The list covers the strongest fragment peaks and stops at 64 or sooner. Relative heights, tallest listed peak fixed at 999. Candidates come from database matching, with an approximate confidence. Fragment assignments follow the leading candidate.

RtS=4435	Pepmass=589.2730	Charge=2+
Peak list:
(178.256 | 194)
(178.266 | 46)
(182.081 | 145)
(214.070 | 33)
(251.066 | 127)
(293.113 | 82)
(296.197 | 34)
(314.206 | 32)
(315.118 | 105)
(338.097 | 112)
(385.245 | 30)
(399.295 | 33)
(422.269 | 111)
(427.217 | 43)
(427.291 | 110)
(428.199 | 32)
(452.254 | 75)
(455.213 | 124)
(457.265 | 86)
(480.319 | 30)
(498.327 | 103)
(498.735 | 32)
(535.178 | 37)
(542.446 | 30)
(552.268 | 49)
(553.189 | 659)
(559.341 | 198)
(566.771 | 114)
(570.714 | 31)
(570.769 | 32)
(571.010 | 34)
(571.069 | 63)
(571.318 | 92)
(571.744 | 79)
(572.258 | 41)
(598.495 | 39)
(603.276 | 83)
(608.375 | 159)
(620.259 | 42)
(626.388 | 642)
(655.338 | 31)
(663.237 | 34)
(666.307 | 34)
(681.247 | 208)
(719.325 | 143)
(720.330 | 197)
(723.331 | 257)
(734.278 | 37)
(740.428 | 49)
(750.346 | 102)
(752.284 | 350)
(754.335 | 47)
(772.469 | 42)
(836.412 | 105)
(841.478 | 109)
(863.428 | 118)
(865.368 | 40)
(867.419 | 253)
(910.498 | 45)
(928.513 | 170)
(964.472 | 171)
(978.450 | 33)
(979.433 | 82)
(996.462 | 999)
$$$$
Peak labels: 182.081 (y1+ +Y); 552.268 (y4+ +QLE); 666.307 (y5+ +N); 723.331 (y6+ +G); 836.412 (y7+ +L); 455.213 (b4+); 754.335 (b7+ +GNQ); 867.419 (b8+ +L); 996.462 (b9+ +E); 293.113 (y2-H2O+); 978.450 (b9-H2O+); 979.433 (b9-NH3+); 427.217 (a4+)
ID: [Gln->pyro-Glu]-QTELGNQLEY
How sure: 99%
Modified residues: cyclisation to pyroglutamate on the N-terminus
Chemical formula: C51H76N12O20
Calculated monoisotopic mass: 1176.5299 Da
Precursor error: +1.3 ppm
Explained intensity: 29%
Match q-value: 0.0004
From protein: Serine/threonine-protein kinase TAO2 (TAOK2, Q9UL54)
Position in protein: 711-720
Species: Homo sapiens
Order not shown by the fragments: Q1-E3

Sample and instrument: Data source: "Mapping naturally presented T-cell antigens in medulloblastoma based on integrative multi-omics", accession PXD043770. The sample is from Homo sapiens. Recorded for this sample: material: brain tumor tissue; clinical group: medulloblastoma; extract: HLA class I immunoprecipitation (W6/32). The analysis was done without digesting the sample with a protease. Precursors were fragmented using CID; instrument: Orbitrap Fusion Lumos.